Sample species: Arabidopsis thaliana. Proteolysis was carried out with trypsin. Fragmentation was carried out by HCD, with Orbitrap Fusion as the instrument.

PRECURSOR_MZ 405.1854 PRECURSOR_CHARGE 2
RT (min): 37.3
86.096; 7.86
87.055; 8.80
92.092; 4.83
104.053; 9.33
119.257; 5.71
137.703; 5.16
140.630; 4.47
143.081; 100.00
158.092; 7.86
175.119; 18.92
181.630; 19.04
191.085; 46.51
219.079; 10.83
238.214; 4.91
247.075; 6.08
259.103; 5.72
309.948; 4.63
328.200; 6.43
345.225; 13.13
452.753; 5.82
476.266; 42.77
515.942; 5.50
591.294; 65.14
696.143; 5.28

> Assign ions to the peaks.
175.119: y1 +R
345.225: y3 +GL
476.266: y4 +M
591.294: y5 +D
219.079: b2 +SM
158.092: y1-NH3
328.200: y3-NH3
191.085: a2
247.075: int. MD
86.096: imm L/I
104.053: imm M

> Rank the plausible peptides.
- SMDMGLR: 0.95

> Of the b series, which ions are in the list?
b2.

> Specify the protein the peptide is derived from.
Vacuolar protein sorting-associated protein 52 A (VPS52, Q94KD3), residues 143 to 149 (shared; other genes: 7).

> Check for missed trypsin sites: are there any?
None.

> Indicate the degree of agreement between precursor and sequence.
Taking 405.1858 as the calculated m/z, the error equals -1.1 ppm.